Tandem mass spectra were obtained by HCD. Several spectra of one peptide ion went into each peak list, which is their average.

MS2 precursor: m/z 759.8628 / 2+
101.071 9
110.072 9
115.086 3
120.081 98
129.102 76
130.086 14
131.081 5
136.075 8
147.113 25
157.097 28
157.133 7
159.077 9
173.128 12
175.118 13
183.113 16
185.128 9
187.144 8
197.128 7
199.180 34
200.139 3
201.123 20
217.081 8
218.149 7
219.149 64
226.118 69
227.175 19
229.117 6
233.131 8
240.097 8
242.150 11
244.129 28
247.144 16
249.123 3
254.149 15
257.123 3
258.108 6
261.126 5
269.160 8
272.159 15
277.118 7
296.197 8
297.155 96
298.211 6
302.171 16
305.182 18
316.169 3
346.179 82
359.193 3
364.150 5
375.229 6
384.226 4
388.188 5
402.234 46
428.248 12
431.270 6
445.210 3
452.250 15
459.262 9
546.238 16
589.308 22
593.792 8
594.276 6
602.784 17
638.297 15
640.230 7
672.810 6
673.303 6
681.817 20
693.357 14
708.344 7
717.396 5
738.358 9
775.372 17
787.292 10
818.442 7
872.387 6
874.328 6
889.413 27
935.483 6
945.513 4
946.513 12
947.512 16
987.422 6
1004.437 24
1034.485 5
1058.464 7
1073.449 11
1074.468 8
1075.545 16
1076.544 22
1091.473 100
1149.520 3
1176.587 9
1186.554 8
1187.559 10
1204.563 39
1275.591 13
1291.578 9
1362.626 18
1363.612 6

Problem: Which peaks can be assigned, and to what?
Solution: y1 at 147.113, y2 at 218.149, y3 at 305.182, y4 at 452.250, y5 at 589.308, y7 at 775.372, y7(2+) at 388.188, y8 at 889.413, y8(2+) at 445.210, y9 at 1004.437, y10 at 1091.473, y10(2+) at 546.238, y11 at 1204.563, y11(2+) at 602.784, y12 at 1275.591, y12(2+) at 638.297, y13 at 1362.626, y13(2+) at 681.817, b1 at 157.097, b2 at 244.129, b4 at 428.248, y1-NH3 at 130.086, y2-H2O at 200.139, y2-NH3 at 201.123, y8-NH3 at 872.387, y9-NH3 at 987.422, y11-H2O at 1186.554, y13-H2O(2+) at 672.810, y13-NH3(2+) at 673.303, b2-H2O at 226.118, b3-H2O at 297.155, a1 at 129.102, int(SA-CO) at 131.081, int(AL-CO) at 157.133, int(SA) at 159.077, int(AL) at 185.128, int(SAL-H2O) at 254.149, int(SAL) at 272.159, int(SALS) at 359.193, imm(H) at 110.072, imm(F) at 120.081, y11-H2O 13C at 1187.559, y13 13C at 1363.612

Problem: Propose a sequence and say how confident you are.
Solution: [Carbamyl]-ISALSDNGEHFSAK - confident

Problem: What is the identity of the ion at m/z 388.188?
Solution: m/z 388.188 is labelled y7(2+), which refers to the last 7 residues (GEHFSAK), charge 2+.

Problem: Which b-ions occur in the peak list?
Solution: b1, b2 and b4.